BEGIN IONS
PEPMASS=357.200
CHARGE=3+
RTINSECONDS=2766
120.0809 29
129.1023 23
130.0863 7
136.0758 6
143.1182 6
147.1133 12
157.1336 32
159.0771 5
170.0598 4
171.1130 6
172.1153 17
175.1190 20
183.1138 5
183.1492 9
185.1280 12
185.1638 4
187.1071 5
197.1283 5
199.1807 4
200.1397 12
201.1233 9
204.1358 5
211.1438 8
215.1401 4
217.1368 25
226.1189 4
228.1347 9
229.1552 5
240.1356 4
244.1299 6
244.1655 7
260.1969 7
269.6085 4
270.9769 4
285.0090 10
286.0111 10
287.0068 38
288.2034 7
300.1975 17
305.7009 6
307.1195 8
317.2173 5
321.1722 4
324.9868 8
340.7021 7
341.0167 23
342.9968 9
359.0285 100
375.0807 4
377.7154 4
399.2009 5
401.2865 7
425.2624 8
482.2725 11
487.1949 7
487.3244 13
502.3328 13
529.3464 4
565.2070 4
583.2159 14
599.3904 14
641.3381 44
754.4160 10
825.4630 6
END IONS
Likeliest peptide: MIAISEHLR - high
Molecular formula: C46H80N14O13S
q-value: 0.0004
Neutral mass: 1068.578 Da
Order not fixed by the main ion series: M1-I2, S5-E6
Labelled peaks: y5+ (641.3381), a2+ (217.1368), y1+ (175.1190), y6+ (754.4160), y3+ (425.2624), y2+ (288.2034), y7+ (825.4630), y5++ (321.1722), y6++ (377.7154)

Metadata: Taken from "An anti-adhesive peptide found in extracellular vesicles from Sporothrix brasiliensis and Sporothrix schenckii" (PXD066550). Sample species: Sporothrix sp. Extracellular vesicles were isolated from two sporotrichosis agents, Sporothrix brasiliensis and Sporothrix schenckii, grown on solid medium, and their protein cargo was characterised by label-free proteomics to find shared and species-specific components. Three biological replicates per species were run, mostly in technical duplicate. Cleavage enzyme: trypsin. These are HCD spectra acquired on Orbitrap Exploris 480.